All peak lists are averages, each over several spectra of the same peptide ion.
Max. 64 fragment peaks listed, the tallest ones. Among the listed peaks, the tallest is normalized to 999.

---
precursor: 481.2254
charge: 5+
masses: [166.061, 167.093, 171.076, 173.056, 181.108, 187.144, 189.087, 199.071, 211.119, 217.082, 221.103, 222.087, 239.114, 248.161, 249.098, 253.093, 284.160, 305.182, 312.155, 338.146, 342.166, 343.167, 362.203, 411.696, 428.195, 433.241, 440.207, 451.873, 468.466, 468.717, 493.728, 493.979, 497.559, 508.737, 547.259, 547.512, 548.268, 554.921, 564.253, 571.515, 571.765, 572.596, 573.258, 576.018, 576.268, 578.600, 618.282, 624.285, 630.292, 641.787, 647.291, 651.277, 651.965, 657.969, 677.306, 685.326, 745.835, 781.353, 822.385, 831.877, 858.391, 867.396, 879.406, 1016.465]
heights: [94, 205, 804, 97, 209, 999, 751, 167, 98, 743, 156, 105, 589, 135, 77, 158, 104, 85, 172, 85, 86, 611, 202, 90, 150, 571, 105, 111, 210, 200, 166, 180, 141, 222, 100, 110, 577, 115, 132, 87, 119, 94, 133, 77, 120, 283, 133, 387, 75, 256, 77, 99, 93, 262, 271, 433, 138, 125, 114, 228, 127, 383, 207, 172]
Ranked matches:
1) TDTLTHATAHAHEHGHHDAGGTK, probability 98%
Calculated monoisotopic mass: 2401.0908 Da
Intensity explained: 66%
Backbone bonds with an ion: 19 of 22
Protein: Cytochrome bo(3) ubiquinol oxidase subunit 3 (cyoC, P0ABJ3)
Protein positions: 3-25
Species: Escherichia coli
Order not fixed by the main ion series: T1-D2, T3-L4, T22-K23
Annotation: a2 = 189.087 | b2-H2O = 199.071 | internal TH-CO = 211.119 | b2 = 217.082 | internal TH-H2O = 221.103 | internal TH = 239.114 | y2 = 248.161 | internal HD = 253.093 | y3 = 305.182 | internal AHE = 338.146 | y7 2+ = 343.167 | y4 = 362.203 | y8 2+ = 411.696 | y12 3+ = 428.195 | y5 = 433.241 | y9 2+ = 440.207 | y13 3+ = 451.873 | y14 3+ = 497.559 | y10 2+ = 508.737 | y6 = 548.268 | y16 3+ = 554.921 | y11-H2O 2+ = 564.253 | y11 2+ = 573.258 | y17 3+ = 578.600 | y18 3+ = 624.285 | y12 2+ = 641.787 | y19 3+ = 657.969 | y13 2+ = 677.306 | y7 = 685.326 | y14 2+ = 745.835 | y15 2+ = 781.353 | y8 = 822.385 | y16 2+ = 831.877 | y17-H2O 2+ = 858.391 | y17 2+ = 867.396 | y9 = 879.406 | y10 = 1016.465

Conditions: Species sampled: Escherichia coli. Fragmentation used: HCD.